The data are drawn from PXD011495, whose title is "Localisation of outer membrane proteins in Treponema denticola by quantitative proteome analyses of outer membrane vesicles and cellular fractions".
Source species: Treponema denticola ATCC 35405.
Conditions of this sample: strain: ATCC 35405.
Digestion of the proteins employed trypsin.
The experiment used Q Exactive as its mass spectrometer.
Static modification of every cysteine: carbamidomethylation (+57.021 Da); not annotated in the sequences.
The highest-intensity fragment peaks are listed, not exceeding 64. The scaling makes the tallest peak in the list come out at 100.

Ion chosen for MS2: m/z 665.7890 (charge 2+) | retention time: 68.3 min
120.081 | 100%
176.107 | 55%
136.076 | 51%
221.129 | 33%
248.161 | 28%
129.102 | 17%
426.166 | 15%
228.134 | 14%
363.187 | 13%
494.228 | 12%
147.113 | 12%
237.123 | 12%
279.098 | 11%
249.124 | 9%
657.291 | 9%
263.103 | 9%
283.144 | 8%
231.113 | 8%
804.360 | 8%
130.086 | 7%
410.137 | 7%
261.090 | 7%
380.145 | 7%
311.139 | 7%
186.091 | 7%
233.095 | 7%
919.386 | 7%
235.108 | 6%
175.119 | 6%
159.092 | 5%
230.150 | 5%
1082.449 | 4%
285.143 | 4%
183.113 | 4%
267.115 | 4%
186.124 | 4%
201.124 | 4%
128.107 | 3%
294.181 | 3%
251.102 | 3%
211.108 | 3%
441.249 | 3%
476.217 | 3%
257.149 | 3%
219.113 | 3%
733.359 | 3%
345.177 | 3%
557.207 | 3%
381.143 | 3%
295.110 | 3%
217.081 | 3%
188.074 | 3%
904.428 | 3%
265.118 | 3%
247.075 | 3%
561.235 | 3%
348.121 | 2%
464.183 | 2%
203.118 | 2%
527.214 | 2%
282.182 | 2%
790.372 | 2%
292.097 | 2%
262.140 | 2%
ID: FTYDFYMDTK
Est. probability: 99%
Modifications: none | Formula: C63H83N11O19S | Monoisotopic mass: 1329.5587 Da | Share of listed intensity explained: 73% | Cleavages seen: 8 of 9 | Species: Treponema denticola | Measured neutral mass: 1329.563 Da | Order not shown by the fragments: F1-T2
Labelled peaks:
Imm-F: 120.081
y1-H2O: 129.102
y1-NH3: 130.086
Imm-Y: 136.076
y1: 147.113
int DT: 217.081
a2: 221.129
y2-H2O: 230.150
b2-H2O: 231.113
int DF-CO: 235.108
int TY-CO: 237.123
int MD: 247.075
y2: 248.161
b2: 249.124
int YD-CO: 251.102
int DF: 263.103
int TY: 265.118
int YM-CO: 267.115
int YD: 279.098
int FY-CO: 283.144
int YM: 295.110
int FY: 311.139
y3-H2O: 345.177
int MDT: 348.121
y3: 363.187
int TYD: 380.145
int YMD: 410.137
int YDF: 426.166
y4-H2O: 476.217
y4: 494.228
b4: 527.214
int DFYM: 557.207
y5: 657.291
y6: 804.360
y7: 919.386
y8: 1082.449